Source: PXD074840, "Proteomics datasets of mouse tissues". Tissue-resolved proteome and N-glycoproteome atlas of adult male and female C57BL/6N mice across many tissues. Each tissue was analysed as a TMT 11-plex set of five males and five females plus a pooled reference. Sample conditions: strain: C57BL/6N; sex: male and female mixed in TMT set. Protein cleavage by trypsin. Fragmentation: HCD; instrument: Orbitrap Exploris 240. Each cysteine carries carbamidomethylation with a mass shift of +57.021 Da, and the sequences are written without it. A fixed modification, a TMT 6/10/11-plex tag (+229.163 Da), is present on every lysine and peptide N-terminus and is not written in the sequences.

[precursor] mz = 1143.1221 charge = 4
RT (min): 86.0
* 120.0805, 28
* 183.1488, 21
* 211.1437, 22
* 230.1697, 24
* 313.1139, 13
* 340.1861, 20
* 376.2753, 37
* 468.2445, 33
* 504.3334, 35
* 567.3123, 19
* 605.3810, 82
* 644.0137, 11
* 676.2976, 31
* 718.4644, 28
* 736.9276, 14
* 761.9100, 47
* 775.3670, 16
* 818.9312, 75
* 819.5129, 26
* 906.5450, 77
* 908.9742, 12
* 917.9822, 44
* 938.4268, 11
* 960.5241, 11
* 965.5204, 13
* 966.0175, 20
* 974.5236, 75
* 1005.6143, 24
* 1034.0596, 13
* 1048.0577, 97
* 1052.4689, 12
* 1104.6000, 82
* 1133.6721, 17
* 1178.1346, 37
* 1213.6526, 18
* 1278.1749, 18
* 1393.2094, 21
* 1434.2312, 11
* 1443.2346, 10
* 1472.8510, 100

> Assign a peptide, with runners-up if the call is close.
DSEDVYNLKNPTLFIFAENDTVIPLEQVSTLTQK [99%]

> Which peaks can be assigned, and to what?
120.0805 Imm-F, 183.1488 internal-IP-CO, 211.1437 internal-IP, 230.1697 cleaved tag, 340.1861 internal-PLE, 376.2753 y1, 468.2445 internal-PLEQ, 504.3334 y2, 567.3123 internal-PLEQV, 605.3810 y3, 676.2976 b4, 718.4644 y4, 736.9276 y11++, 761.9100 b9++, 775.3670 b5, 818.9312 b10++, 819.5129 y5, 906.5450 y6, 908.9742 b12-H2O++, 917.9822 b12++, 938.4268 b6, 965.5204 b13-H2O++, 966.0175 b13-NH3++, 974.5236 b13++, 1005.6143 y7, 1048.0577 b14++, 1052.4689 b7, 1104.6000 b15++, 1133.6721 y8, 1178.1346 b16++, 1213.6526 b17++, 1278.1749 b18++, 1434.2312 b21-H2O++, 1443.2346 b21++, 1472.8510 y11

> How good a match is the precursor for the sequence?
The m/z calculates to 1143.1200, so the error is +1.8 ppm.